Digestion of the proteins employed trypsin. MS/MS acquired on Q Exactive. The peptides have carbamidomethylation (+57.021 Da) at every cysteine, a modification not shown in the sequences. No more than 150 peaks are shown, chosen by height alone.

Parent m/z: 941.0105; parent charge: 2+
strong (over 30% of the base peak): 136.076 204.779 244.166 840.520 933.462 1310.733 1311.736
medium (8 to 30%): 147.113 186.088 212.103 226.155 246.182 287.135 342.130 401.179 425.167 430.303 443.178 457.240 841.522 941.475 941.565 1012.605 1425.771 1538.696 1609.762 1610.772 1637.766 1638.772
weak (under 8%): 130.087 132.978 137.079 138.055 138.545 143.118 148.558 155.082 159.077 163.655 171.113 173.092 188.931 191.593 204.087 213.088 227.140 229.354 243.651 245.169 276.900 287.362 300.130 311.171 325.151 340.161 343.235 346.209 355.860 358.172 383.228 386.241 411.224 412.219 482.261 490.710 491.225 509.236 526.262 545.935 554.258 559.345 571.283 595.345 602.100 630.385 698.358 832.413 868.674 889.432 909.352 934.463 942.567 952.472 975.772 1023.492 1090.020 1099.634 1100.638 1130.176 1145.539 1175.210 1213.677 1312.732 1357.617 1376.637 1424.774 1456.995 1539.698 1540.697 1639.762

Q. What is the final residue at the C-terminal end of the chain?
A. It is lysine (K).

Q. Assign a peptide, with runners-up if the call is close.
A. VATGQNPNSATPLAEAIVK (0.99)

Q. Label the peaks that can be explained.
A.
244.166 → a3
1310.733 → y13
1311.736 → y13 iso1
840.520 → y8
147.113 → y1
841.522 → y8 iso1
246.182 → y2
287.135 → int. TGQ
212.103 → int. NP
401.179 → int. TGQN
430.303 → y4
457.240 → b5
1012.605 → y10
186.088 → int. GQ
571.283 → b6
554.258 → b6-NH3
482.261 → int. PLAEA
130.087 → y1-NH3
1100.638 → y11 iso1
1099.634 → y11
1213.677 → y12
173.092 → int. AT
411.224 → int. PLAE
559.345 → y5
171.113 → b2
245.169 → a3 iso1
595.345 → int. PLAEAI
1312.732 → y13 iso2
143.118 → a2
630.385 → y6
159.077 → int. TG
311.171 → b4-H2O
155.082 → int. AT-H2O
1424.774 → y14
358.172 → int. ATGQ
340.161 → int. QNP
300.130 → int. GQN
383.228 → int. ATPL
1023.492 → b11-H2O

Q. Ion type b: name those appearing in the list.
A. b2, b5 and b6.

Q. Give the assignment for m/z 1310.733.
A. m/z 1310.733 = y13; the last 13 residues (PNSATPLAEAIVK), charge 1+.